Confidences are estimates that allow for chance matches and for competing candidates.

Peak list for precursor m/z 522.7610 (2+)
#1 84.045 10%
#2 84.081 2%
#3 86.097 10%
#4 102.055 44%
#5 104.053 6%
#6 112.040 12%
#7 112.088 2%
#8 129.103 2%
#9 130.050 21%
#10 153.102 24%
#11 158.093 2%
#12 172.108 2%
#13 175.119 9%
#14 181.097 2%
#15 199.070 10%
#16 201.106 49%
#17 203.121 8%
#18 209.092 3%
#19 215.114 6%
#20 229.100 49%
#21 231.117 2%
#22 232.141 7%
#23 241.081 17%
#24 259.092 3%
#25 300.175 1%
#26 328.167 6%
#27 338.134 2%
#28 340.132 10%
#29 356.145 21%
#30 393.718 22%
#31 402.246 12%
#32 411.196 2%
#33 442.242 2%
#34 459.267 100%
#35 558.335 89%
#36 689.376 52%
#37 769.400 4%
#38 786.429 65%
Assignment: (+42.01)-SEPMVGGLGR
Conf.: very high
Chemical formula: C43H73N13O15S | Theoretical neutral mass: 1043.5070 Da | Precursor error: +0.4 ppm | Bonds covered: 8 of 9 | Protein: Cystatin domain-containing protein (DPMN_051146, A0A9D4CI23) | Position in protein: 2-11 | Observed mass: 1043.507 Da | Residues whose order the peaks leave open: G7-L8
Fragment annotation:
#1 84.045 10% <E-18 immonium>
#2 84.081 2% <unassigned>
#3 86.097 10% <L/I immonium>
#4 102.055 44% <a1>
#5 104.053 6% <M immonium>
#6 112.040 12% <unassigned>
#7 112.088 2% <R-17 immonium>
#8 129.103 2% <unassigned>
#9 130.050 21% <b1>
#10 153.102 24% <unassigned>
#11 158.093 2% <y1-17>
#12 172.108 2% <unassigned>
#13 175.119 9% <y1>
#14 181.097 2% <unassigned>
#15 199.070 10% <unassigned>
#16 201.106 49% <int(PM-28)>
#17 203.121 8% <int(MV-28)>
#18 209.092 3% <unassigned>
#19 215.114 6% <y2-17>
#20 229.100 49% <int(PM)>
#21 231.117 2% <int(MV)>
#22 232.141 7% <y2>
#23 241.081 17% <b2-18>
#24 259.092 3% <b2>
#25 300.175 1% <unassigned>
#26 328.167 6% <int(PMV)>
#27 338.134 2% <b3-18>
#28 340.132 10% <unassigned>
#29 356.145 21% <b3>
#30 393.718 22% <y8^2>
#31 402.246 12% <y4>
#32 411.196 2% <unassigned>
#33 442.242 2% <y5-17>
#34 459.267 100% <y5>
#35 558.335 89% <y6>
#36 689.376 52% <y7>
#37 769.400 4% <y8-17>
#38 786.429 65% <y8>

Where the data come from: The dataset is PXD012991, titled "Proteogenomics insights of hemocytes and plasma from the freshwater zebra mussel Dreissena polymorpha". Species of origin: Dreissena polymorpha. The digestion used trypsin. The instrument in this experiment was Q Exactive.